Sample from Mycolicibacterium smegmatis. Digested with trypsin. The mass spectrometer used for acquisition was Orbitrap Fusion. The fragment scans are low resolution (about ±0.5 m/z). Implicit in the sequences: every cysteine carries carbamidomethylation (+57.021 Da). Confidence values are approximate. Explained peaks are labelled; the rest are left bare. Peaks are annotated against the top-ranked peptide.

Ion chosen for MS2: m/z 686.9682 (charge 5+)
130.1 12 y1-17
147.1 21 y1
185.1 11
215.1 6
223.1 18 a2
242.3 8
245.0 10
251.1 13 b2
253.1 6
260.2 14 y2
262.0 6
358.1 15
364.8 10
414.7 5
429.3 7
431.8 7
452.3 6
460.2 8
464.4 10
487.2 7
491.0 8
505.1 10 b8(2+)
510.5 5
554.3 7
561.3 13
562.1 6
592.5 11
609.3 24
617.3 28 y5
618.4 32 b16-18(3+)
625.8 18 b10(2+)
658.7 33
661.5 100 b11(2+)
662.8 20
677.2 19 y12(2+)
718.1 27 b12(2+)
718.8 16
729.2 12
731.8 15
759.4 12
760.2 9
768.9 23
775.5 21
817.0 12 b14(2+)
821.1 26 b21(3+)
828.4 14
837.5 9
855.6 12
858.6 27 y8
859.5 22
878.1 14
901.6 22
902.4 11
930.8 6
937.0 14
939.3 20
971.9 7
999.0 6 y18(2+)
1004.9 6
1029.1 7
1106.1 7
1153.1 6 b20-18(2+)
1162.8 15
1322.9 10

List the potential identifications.
HIEDRLDEIEALVVTHAHEDHIGAIPFLLK, confident, 99%